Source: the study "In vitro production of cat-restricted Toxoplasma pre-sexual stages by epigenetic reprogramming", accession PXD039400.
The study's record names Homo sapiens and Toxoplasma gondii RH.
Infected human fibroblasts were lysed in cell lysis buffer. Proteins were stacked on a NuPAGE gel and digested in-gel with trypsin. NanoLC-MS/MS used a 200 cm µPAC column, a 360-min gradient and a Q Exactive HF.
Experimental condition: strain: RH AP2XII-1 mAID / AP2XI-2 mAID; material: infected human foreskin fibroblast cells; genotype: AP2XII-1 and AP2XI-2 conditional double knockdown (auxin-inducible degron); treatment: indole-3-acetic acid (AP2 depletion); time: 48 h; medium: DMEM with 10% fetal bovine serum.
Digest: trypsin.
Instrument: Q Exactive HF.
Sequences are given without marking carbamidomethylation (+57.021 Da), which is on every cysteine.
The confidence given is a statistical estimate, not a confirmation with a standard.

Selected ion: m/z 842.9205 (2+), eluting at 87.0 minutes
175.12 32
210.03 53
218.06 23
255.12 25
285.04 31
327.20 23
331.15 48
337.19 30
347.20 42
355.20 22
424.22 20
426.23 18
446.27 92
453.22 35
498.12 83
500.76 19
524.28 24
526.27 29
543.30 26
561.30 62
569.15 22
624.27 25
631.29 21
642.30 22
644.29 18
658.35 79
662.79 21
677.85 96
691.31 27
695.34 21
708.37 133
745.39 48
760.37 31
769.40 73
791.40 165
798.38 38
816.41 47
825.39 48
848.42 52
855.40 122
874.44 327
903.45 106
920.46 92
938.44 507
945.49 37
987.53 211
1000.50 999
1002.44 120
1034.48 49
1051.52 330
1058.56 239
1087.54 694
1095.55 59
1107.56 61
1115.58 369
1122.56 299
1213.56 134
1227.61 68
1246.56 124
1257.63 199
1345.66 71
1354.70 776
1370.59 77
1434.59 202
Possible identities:
* CGLPGLSPSASPSAEVR - 99%
Modified residues: only the fixed ones
Calculated monoisotopic mass: 1683.8250 Da
Error: +0.8 ppm
Matched intensity: 41%
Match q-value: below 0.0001
Observed mass: 1683.826 Da
Peak annotations: y10 = 1000.50, y14 = 1354.70, y11 = 1087.54, y13 = 1257.63, y9 = 903.45, y14++ = 677.85, y6 = 658.35, y5 = 561.30, b3 = 331.15, y7 = 745.39, y8 = 816.41, y1 = 175.12, y5-H2O = 543.30, b2 = 218.06, y10++ = 500.76